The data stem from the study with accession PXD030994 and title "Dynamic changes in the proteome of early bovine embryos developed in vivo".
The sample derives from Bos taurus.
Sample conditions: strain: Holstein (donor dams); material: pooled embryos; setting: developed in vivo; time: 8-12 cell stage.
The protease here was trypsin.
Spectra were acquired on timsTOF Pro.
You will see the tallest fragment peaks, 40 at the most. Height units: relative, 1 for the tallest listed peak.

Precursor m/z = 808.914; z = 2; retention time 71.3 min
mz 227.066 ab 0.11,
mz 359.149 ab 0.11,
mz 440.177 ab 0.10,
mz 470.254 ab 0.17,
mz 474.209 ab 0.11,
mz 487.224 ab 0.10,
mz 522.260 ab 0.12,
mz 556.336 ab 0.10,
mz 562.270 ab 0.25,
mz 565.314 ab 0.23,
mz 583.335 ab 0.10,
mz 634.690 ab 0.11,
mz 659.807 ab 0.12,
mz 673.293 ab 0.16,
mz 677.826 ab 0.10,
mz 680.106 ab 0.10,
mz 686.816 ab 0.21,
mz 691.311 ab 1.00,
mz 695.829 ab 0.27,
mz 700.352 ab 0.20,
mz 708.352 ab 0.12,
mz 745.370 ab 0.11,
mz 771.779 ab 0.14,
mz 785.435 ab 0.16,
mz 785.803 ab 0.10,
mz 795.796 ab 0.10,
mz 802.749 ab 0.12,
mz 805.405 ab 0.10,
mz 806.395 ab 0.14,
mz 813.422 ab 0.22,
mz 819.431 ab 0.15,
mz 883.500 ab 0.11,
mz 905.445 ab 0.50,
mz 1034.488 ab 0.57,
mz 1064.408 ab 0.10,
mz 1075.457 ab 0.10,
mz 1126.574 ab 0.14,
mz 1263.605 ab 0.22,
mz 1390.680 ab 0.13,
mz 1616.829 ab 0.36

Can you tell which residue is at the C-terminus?
Arginine [R].

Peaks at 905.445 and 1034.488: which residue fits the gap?
The gap is 129.043, which matches glutamate (E), residue mass 129.043.

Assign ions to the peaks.
y4 = 562.27, y5 +E = 691.31, y7 +TI = 905.45, y8 +E = 1034.49, y11 +QDI = 1390.68, y11++ = 695.83, b4 = 470.25, b5 +I = 583.34, b7 +ET = 813.42, y5-H2O = 673.29, y11-H2O++ = 686.82, a7 = 785.44

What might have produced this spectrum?
1. IIQDIETIESNWR	almost certain, 99%

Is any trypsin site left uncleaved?
None present.

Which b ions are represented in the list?
b4, b5 and b7.